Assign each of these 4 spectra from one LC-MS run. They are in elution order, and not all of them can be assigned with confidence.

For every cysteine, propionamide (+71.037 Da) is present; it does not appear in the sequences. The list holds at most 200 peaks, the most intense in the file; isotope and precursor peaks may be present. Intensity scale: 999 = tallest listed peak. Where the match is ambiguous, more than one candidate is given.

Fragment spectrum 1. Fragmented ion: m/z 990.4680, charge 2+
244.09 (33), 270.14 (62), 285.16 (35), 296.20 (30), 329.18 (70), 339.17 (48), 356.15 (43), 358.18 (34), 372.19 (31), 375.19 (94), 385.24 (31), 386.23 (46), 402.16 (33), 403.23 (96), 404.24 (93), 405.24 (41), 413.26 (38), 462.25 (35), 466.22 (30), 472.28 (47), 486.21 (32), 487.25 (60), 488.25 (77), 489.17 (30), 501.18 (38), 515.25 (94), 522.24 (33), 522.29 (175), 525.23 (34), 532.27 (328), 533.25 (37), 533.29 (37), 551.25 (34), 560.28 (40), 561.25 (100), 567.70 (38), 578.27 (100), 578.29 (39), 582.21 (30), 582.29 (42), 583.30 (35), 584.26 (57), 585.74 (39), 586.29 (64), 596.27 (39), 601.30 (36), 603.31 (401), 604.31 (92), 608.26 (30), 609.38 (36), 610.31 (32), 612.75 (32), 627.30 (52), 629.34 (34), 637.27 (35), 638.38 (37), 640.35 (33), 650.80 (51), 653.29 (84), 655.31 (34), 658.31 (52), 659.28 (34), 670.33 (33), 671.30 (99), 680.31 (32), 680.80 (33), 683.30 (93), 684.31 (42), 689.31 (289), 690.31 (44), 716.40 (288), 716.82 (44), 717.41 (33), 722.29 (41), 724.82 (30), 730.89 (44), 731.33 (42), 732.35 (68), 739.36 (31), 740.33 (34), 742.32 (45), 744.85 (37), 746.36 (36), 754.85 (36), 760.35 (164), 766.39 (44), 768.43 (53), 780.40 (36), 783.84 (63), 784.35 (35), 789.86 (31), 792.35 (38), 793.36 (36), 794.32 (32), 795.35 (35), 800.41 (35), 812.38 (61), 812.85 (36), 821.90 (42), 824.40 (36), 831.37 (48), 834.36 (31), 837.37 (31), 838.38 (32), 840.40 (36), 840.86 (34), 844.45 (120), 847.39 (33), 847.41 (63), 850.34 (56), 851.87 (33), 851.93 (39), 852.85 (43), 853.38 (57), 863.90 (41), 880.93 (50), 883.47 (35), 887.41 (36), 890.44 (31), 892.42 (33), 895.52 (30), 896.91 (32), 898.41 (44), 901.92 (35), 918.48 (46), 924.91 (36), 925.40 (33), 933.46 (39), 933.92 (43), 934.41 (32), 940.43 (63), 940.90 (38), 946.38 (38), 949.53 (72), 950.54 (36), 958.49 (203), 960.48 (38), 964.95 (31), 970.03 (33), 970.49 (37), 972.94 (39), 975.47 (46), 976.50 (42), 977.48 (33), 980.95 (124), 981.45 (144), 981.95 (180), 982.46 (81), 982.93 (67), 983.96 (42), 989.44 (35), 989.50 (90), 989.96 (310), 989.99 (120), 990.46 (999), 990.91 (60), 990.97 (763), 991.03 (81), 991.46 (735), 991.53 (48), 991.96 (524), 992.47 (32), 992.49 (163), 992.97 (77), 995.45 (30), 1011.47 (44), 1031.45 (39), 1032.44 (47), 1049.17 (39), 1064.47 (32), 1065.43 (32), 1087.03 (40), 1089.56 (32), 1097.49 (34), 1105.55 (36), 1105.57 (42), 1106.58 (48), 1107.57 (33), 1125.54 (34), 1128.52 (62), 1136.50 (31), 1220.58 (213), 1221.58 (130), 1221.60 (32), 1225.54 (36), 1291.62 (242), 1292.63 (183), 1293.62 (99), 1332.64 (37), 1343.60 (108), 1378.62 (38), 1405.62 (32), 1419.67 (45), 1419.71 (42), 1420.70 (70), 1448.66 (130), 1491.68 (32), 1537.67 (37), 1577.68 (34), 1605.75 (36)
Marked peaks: 403.23 [y3] | 532.27 [y4] | 603.31 [y5] | 716.40 [y6] | 844.45 [y7] | 958.49 [y8] | 1105.57 [y9] | 1220.58 [y10] | 1291.62 [y11] | 1419.67 [y12] | 1605.75 [y14] | 375.19 [b4] | 561.25 [b6] | 689.31 [b7] | 760.35 [b8] | 1136.50 [b11] | 1448.66 [b14] | 1577.68 [b15] | 515.25 [y4-NH3] | 586.29 [y5-NH3] | 838.38 [y15-NH3(2+)] | 270.14 [b3-H2O] | 671.30 [b7-H2O] | 742.32 [b8-H2O] | 533.25 [a6] | 732.35 [a8] | 990.46 [parent(2+)] | 402.16 [internal SS[+27.9949]AQ] | 604.31 [y5 13C] | 690.31 [b7 13C] | 990.97 [parent(2+) 13C] | 1106.58 [y9 13C] | 1221.58 [y10 13C] | 1292.63 [y11 13C] | 1293.62 [y11 13C2]
Best hit: SSLSS[+27.9949]AQADFNQLAELDR - 70%; [+27.9949]-SSLSSAQADFNQLAELDR - 10%; SSLS[+27.9949]SAQADFNQLAELDR - 5%
Too few site-determining ions to place the modification firmly.

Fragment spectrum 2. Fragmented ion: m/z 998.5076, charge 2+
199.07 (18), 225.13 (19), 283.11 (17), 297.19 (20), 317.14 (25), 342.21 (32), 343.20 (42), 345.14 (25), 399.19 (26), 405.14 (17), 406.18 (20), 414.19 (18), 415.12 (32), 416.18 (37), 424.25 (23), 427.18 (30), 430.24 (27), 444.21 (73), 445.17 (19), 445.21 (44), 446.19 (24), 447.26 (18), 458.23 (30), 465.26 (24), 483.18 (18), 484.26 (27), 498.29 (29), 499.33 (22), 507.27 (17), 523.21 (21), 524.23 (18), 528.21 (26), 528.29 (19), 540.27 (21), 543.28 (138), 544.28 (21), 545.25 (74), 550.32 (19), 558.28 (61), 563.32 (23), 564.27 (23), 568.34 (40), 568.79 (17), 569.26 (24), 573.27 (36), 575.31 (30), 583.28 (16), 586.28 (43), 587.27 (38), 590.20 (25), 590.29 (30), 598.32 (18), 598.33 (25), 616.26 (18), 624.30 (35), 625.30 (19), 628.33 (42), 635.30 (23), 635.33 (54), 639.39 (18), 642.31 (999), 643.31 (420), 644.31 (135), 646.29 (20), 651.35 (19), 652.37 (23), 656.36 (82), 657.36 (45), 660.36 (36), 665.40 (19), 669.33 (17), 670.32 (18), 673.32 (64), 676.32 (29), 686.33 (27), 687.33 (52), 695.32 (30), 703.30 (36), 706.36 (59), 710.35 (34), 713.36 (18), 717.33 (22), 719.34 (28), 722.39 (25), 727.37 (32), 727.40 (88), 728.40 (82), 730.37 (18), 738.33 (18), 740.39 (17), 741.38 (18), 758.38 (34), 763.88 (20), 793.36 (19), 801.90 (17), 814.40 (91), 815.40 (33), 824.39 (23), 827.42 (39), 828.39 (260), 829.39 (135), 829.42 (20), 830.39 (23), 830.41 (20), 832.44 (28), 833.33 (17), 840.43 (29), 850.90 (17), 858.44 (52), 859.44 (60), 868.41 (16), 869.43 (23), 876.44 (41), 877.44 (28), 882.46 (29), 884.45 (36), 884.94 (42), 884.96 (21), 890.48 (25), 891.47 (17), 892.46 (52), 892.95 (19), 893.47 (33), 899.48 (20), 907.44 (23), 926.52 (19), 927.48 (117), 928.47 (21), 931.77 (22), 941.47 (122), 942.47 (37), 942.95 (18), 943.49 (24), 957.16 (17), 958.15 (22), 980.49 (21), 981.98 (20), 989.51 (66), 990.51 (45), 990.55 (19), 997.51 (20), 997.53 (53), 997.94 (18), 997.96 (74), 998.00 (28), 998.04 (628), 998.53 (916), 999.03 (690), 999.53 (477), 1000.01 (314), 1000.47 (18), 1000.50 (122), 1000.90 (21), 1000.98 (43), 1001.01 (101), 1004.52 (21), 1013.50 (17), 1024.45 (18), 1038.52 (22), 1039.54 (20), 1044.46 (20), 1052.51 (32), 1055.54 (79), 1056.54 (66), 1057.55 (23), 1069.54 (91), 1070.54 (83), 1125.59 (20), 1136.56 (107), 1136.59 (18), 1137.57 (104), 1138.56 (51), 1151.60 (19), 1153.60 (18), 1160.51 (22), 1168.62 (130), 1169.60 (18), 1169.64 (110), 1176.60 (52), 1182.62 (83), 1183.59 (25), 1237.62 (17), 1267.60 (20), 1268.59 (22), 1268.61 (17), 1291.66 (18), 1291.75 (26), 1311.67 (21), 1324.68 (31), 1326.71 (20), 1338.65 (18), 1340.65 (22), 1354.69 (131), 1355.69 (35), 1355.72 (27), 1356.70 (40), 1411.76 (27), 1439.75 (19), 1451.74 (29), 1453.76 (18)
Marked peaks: 343.20 [y3] | 458.23 [y4] | 545.25 [y5] | 642.31 [y6] | 828.39 [y7] | 941.47 [y8] | 1069.54 [y9] | 1182.62 [y10] | 884.45 [y15(2+)] | 342.21 [b3] | 558.28 [b5] | 686.33 [b6] | 814.40 [b7] | 927.48 [b8] | 1055.54 [b9] | 1168.62 [b10] | 1354.69 [b11] | 1451.74 [b12] | 624.30 [y6-H2O] | 1052.51 [y9-NH3] | 540.27 [b5-H2O] | 1038.52 [b9-NH3] | 1151.60 [b10-NH3] | 899.48 [a8] | 1326.71 [a11] | 989.51 [parent-H2O(2+)] | 345.14 [internal SEQ] | 399.19 [internal PSDV] | 484.26 [internal LWPS] | 625.30 [y6-H2O 13C] | 643.31 [y6 13C] | 815.40 [b7 13C] | 829.39 [y7 13C] | 830.39 [y7 13C2] | 942.47 [y8 13C] | 943.49 [y8 13C2] | 1056.54 [b9 13C] | 1057.55 [b9 13C2] | 1070.54 [y9 13C] | 1355.69 [b11 13C] | 1356.70 [b11 13C2]
Best hit: VELSEQQLQLWPSDVD[-18.0106]K - 80%; VELSEQQLQLWPSD[-18.0106]VDK - 5%
Too few site-determining ions to place the modification firmly.

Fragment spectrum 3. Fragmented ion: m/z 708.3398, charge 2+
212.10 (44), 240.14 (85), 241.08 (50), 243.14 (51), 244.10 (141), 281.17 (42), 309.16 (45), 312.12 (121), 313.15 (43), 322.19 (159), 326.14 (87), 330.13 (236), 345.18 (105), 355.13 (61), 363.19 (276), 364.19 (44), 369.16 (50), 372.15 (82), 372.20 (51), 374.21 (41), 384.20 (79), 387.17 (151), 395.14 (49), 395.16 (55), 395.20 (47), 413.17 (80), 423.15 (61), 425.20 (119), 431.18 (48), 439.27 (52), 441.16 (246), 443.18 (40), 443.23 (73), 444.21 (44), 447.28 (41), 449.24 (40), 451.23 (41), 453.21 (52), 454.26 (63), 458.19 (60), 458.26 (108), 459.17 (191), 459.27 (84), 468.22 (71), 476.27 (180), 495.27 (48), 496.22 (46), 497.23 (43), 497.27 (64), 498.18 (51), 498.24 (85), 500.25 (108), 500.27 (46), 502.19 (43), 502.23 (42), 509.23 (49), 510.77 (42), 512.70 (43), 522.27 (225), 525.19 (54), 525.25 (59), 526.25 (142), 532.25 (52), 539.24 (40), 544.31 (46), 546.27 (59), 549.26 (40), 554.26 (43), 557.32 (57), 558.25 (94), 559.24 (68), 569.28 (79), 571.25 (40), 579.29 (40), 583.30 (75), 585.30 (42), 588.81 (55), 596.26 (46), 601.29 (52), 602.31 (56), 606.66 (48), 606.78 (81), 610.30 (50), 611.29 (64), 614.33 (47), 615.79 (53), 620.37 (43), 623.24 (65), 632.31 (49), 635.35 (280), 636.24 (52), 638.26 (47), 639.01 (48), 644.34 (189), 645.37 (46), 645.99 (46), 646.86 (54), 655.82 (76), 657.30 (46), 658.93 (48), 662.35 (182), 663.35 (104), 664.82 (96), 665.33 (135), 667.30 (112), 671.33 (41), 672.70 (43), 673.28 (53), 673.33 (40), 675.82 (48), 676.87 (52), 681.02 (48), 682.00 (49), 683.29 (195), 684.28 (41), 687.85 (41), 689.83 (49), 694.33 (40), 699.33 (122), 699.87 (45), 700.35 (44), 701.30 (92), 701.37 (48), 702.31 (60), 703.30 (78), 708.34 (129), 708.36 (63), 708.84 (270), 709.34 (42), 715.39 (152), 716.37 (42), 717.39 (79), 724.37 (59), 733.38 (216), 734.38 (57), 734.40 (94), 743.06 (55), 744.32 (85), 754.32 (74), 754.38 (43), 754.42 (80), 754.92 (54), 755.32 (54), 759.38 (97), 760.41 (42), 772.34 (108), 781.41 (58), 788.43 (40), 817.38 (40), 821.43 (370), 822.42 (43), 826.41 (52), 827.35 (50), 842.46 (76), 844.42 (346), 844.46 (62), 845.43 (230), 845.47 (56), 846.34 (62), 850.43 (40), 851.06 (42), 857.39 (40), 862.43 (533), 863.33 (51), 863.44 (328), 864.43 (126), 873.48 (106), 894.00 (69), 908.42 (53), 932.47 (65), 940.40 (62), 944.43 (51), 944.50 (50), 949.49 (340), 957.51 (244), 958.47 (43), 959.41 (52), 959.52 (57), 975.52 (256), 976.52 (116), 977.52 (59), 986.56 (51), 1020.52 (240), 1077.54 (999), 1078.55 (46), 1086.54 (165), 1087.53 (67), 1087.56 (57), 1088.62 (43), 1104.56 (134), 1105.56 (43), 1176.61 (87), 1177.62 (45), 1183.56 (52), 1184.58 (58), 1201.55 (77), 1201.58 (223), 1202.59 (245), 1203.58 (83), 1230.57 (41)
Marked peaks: 363.19 [y3] | 476.27 [y4] | 662.35 [y5] | 733.38 [y6] | 862.43 [y7] | 975.52 [y8] | 1104.56 [y9] | 1201.58 [y10] | 601.29 [y10(2+)] | 312.12 [b3] | 441.16 [b4] | 683.29 [b6] | 754.32 [b7] | 940.40 [b8] | 345.18 [y3-H2O] | 458.26 [y4-H2O] | 644.34 [y5-H2O] | 715.39 [y6-H2O] | 716.37 [y6-NH3] | 844.42 [y7-H2O] | 957.51 [y8-H2O] | 958.47 [y8-NH3] | 1086.54 [y9-H2O] | 1087.53 [y9-NH3] | 1183.56 [y10-H2O] | 423.15 [b4-H2O] | 413.17 [a4] | 699.33 [parent-H2O(2+)] | 708.34 [parent(2+)] | 326.14 [internal VD[-18.0106]E] | 387.17 [internal EAW] | 500.25 [internal IEAW] | 663.35 [y5 13C] | 734.38 [y6 13C] | 845.43 [y7-H2O 13C] | 863.44 [y7 13C] | 864.43 [y7 13C2] | 976.52 [y8 13C] | 977.52 [y8 13C2] | 1105.56 [y9 13C] | 1202.59 [y10 13C] | 1203.58 [y10 13C2]
Best hit: DVD[-18.0106]EIEAWISEK - 35%; DVDE[-18.0106]IEAWISEK - 25%; DVDEIEAWISE[-18.0106]K - 10%; DVDEIE[-18.0106]AWISEK - 5%
Too few site-determining ions to place the modification firmly.

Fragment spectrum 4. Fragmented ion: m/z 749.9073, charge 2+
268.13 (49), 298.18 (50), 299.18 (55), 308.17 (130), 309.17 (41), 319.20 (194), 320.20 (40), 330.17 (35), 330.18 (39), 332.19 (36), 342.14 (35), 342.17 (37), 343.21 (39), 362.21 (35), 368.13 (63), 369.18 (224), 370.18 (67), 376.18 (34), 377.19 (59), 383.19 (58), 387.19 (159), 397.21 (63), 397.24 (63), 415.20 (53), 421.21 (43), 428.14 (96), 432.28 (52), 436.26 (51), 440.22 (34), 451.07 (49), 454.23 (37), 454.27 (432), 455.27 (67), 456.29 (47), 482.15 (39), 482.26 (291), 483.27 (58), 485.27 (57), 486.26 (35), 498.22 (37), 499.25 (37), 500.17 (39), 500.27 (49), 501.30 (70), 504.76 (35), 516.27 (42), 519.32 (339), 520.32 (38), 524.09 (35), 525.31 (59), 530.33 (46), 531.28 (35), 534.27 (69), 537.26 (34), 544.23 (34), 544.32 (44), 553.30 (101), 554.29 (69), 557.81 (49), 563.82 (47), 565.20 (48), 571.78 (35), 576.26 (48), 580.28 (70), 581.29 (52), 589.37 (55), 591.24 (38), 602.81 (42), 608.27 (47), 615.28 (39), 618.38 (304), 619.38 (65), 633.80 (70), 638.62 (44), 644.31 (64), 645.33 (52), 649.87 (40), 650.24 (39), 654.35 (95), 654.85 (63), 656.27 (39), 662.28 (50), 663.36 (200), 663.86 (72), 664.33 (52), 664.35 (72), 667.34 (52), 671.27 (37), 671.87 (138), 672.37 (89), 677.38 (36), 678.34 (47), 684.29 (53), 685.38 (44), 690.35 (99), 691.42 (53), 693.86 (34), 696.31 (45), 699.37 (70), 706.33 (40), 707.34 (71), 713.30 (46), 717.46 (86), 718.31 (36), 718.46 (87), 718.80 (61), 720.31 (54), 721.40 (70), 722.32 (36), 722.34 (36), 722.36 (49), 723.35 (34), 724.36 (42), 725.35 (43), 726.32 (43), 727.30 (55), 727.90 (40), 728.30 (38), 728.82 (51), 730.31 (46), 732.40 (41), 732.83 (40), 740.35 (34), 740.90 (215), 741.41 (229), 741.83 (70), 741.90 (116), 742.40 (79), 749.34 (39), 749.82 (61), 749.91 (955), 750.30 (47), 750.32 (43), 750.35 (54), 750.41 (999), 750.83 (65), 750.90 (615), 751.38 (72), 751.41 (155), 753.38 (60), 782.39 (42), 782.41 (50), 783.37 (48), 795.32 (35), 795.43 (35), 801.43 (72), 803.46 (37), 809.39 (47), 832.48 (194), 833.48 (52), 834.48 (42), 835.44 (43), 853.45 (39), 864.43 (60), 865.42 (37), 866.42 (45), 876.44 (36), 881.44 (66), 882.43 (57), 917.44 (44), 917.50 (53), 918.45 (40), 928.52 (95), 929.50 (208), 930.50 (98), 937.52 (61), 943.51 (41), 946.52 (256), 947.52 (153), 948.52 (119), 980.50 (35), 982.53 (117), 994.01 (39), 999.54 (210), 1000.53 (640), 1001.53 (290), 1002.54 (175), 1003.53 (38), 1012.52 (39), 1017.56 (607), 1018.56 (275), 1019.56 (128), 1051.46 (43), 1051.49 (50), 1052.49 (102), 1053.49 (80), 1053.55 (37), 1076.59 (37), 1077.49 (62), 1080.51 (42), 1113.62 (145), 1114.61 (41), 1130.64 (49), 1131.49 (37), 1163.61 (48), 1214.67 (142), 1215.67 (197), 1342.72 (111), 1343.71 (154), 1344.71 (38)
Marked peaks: 319.20 [y3] | 432.28 [y4] | 519.32 [y5] | 618.38 [y6] | 717.46 [y7] | 832.48 [y8] | 946.52 [y9] | 1017.56 [y10] | 1130.64 [y11] | 1342.72 [y13] | 671.87 [y13(2+)] | 721.40 [y14(2+)] | 268.13 [b3] | 369.18 [b4] | 482.26 [b5] | 553.30 [b6] | 667.34 [b7] | 881.44 [b9] | 980.50 [b10] | 501.30 [y5-H2O] | 928.52 [y9-H2O] | 929.50 [y9-NH3] | 999.54 [y10-H2O] | 1000.53 [y10-NH3] | 500.27 [y10-H2O(2+)] | 1113.62 [y11-NH3] | 1214.67 [y12-NH3] | 663.36 [y13-NH3(2+)] | 864.43 [b9-NH3] | 1163.61 [b12-NH3] | 454.27 [a5] | 525.31 [a6] | 740.90 [parent-H2O(2+)] | 741.41 [parent-NH3(2+)] | 749.91 [parent(2+)] | 397.21 [internal E[-18.0106]TIA] | 370.18 [b4 13C] | 455.27 [a5 13C] | 483.27 [b5 13C] | 520.32 [y5 13C] | 619.38 [y6 13C] | 663.86 [y13-NH3(2+) 13C] | 664.35 [y13-NH3(2+) 13C2] | 672.37 [y13(2+) 13C] | 741.90 [parent-NH3(2+) 13C] | 742.40 [parent-NH3(2+) 13C2] | 833.48 [y8 13C] | 834.48 [y8 13C2] | 865.42 [b9-NH3 13C] | 930.50 [y9-NH3 13C] | 947.52 [y9 13C] | 948.52 [y9 13C2] | 1001.53 [y10-NH3 13C] | 1002.54 [y10-NH3 13C2] | 1018.56 [y10 13C] | 1019.56 [y10 13C2] | 1215.67 [y12-NH3 13C]
Best hit: GVE[-18.0106]TIANDVVSLATK - 65%; GVET[-18.0106]IANDVVSLATK - 20%
Too few site-determining ions to place the modification firmly.

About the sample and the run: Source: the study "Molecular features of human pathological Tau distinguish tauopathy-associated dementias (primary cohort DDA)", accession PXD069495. This sample is of Homo sapiens origin. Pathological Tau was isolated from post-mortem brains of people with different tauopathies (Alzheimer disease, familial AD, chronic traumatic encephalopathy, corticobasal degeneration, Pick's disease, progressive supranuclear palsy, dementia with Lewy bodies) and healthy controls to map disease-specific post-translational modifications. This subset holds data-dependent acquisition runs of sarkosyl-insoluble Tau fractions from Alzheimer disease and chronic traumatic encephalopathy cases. Conditions of this sample: material: cerebral cortex; clinical group: chronic traumatic encephalopathy; extract: sarkosyl-insoluble fraction. The proteins were cleaved with trypsin. The instrument used was timsTOF Pro.